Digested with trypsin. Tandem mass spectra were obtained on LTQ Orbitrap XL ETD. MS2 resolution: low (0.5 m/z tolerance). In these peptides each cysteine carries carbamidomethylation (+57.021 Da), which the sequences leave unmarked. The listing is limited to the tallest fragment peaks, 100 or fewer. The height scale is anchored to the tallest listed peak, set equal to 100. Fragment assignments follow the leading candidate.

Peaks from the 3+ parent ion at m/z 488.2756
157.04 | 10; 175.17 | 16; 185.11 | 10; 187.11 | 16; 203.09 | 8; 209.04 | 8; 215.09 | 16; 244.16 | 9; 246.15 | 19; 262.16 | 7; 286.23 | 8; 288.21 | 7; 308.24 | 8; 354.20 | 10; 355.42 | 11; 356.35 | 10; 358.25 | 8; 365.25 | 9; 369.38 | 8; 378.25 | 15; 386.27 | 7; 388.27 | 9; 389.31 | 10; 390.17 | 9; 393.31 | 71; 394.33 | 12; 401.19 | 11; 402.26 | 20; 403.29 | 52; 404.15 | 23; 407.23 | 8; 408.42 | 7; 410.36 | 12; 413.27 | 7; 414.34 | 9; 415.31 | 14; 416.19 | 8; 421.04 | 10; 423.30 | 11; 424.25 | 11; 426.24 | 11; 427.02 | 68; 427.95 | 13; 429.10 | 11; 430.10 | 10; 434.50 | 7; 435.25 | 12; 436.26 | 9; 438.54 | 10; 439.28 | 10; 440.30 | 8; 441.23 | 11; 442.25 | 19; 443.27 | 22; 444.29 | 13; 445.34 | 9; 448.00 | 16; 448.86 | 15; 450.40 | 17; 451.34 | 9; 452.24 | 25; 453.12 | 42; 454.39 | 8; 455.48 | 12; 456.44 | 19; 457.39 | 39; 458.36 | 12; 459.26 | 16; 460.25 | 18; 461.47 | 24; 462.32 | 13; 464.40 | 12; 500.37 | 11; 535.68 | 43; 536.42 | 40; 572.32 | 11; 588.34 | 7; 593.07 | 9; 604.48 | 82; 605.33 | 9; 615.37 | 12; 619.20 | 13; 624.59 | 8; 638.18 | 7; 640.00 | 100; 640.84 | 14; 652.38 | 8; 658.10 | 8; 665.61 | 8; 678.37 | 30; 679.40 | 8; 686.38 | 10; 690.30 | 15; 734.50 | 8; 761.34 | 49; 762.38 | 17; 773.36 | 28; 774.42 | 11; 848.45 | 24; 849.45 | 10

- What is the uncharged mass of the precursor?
  Neutral mass = 3 × (m/z − 1.00728) = 1461.805 Da.

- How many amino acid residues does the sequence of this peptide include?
  Residue count: 14.

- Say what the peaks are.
  y1 (175.17) | y5 (615.37) | y9(2+) (500.37) | y10(2+) (535.68) | y11(2+) (604.48) | y11(3+) (403.29) | y12(2+) (640.00) | y12(3+) (427.02) | b2 (185.11) | b5 (464.40) | b7 (678.37) | b9 (848.45) | y2-17 (286.23) | b4 or y7(2+) (393.31) | b7 iso1 (679.40) | b9 iso1 (849.45)

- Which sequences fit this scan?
  ALAHAVDGLKPSQR
Certainty: near certain, 99%

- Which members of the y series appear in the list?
  y1, y5, y9, y10, y11 and y12.

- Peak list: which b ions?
  b2, b5, b7 and b9.

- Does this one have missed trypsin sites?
  None present.